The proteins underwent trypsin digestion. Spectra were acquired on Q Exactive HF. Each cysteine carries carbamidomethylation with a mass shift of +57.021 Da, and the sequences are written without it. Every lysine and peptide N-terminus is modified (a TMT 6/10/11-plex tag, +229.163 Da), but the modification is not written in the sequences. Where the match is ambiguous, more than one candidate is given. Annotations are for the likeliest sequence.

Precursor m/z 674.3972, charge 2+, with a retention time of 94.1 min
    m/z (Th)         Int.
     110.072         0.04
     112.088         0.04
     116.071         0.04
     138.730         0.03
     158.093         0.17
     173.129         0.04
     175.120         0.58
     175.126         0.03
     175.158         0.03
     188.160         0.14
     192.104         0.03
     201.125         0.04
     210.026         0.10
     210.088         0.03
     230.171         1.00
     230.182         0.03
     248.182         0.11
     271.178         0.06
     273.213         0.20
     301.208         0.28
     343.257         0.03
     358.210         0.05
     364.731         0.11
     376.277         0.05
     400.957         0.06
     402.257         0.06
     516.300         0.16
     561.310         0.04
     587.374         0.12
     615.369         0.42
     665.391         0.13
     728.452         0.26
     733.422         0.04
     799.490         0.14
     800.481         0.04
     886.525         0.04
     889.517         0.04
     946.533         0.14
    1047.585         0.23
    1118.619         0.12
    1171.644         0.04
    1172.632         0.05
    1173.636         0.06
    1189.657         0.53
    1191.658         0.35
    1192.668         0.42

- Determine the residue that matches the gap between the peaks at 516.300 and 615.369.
  The difference is 99.069, which corresponds to valine (V), residue mass 99.068.

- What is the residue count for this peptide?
  Length: 12 residues.

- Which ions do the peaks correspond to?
  175.120 is y1 | 733.422 is y7 | 889.517 is y9 | 946.533 is y10 | 1047.585 is y11 | 301.208 is b1 | 402.257 is b2 | 516.300 is b4 | 615.369 is b5 | 728.452 is b6 | 799.490 is b7 | 886.525 is b8 | 158.093 is y1-NH3 | 271.178 is y2-NH3 | 358.210 is y3-NH3 | 273.213 is a1 | 587.374 is a5 | 665.391 is precursor-H2O(2+) | 173.129 is SL-CO internal | 201.125 is SL internal | 112.088 is R-NH3 immonium | 230.171 is whole tag

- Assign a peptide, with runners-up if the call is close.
  ATGGVLASSSLR (99%)

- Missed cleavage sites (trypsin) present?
  None.

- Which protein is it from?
  Keratin, type II cuticular Hb4 (Krt84, Q99M73), residues 530 to 541.